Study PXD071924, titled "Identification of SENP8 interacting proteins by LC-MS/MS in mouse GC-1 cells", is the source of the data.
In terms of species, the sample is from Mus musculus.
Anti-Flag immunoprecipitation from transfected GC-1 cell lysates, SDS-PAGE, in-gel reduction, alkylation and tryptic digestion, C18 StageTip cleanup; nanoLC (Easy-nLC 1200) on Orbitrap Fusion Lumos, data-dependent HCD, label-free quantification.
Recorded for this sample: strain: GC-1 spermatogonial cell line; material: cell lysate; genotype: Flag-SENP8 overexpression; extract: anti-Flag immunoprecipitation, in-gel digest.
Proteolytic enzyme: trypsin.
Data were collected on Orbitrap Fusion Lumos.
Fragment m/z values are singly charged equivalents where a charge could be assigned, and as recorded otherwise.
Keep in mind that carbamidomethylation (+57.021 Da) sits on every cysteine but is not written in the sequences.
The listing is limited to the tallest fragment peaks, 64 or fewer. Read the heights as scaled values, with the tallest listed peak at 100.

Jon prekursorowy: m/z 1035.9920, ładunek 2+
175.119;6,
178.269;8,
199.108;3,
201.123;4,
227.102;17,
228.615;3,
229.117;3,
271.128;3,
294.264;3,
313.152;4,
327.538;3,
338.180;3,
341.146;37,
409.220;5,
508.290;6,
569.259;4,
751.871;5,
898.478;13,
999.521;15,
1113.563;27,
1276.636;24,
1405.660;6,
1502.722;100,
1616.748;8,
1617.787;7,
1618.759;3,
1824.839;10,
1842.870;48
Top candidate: VEPENPEYNTGYAVVAYR [0.99]
Formula: C93H135N23O31; Error: +0.0 ppm; Explained intensity: 91%; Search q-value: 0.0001; Observed mass: 2069.969 Da; Order taken from the database: V1-E2, P3-E4, G11-V14
Peak annotations: 175.119 = y1, 199.108 = internal EP-CO, 201.123 = a2, 227.102 = internal EP, 229.117 = b2, 338.180 = y2, 341.146 = internal PEN, 409.220 = y3, 508.290 = y4, 569.259 = b5, 751.871 = y13(2+), 898.478 = y8, 999.521 = y9, 1113.563 = y10, 1276.636 = y11, 1405.660 = y12, 1502.722 = y13, 1616.748 = y14, 1824.839 = y16-H2O, 1842.870 = y16